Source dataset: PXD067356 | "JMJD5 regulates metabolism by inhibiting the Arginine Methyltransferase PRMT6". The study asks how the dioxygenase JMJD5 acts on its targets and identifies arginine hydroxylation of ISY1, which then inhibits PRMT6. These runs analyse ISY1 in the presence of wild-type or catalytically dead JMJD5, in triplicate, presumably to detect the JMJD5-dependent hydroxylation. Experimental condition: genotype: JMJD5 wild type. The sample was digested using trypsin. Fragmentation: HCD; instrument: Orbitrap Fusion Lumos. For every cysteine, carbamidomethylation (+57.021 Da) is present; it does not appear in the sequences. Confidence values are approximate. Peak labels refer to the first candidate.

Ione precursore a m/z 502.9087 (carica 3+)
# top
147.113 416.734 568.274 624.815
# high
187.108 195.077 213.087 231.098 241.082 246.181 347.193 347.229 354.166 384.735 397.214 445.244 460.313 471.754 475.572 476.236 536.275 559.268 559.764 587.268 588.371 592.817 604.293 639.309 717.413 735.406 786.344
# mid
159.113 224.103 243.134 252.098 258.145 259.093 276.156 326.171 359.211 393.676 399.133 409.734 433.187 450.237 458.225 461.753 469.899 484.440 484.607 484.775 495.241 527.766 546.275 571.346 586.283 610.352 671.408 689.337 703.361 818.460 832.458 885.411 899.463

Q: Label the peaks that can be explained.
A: y1 at 147.113 | a2 at 231.098 | b2-H2O at 241.082 | internal-EI at 243.134 | y2-H2O at 258.145 | b2 at 259.093 | y2 at 276.156 | y3 at 347.193 | b3-H2O at 354.166 | b6-H2O²⁺ at 393.676 | internal-ERM[Oxidation] at 433.187 | y4-H2O at 458.225 | y4 at 476.236 | y8-NH3²⁺ at 495.241 | y9-CH4SO²⁺ at 536.275 | y9-H2O²⁺ at 559.268 | y9-NH3²⁺ at 559.764 | y9²⁺ at 568.274 | y5-H2O at 586.283 | y5-NH3 at 587.268 | y10-CH4SO²⁺ at 592.817 | y5 at 604.293 | y10²⁺ at 624.815 | b5-H2O at 639.309 | y11²⁺ at 689.337 | y6 at 703.361 | b6-H2O at 786.344 | b7-H2O at 885.411

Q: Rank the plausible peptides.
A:
* EEIERM[Oxidation]VQEAEK: 99%
Probably co-isolated: DGPM[Oxidation]QITVK [z=2] - y2 at 246.181 | y3 at 347.229 | y4 at 460.313 | y5 at 588.371 | y6 at 735.406 | y7 at 832.458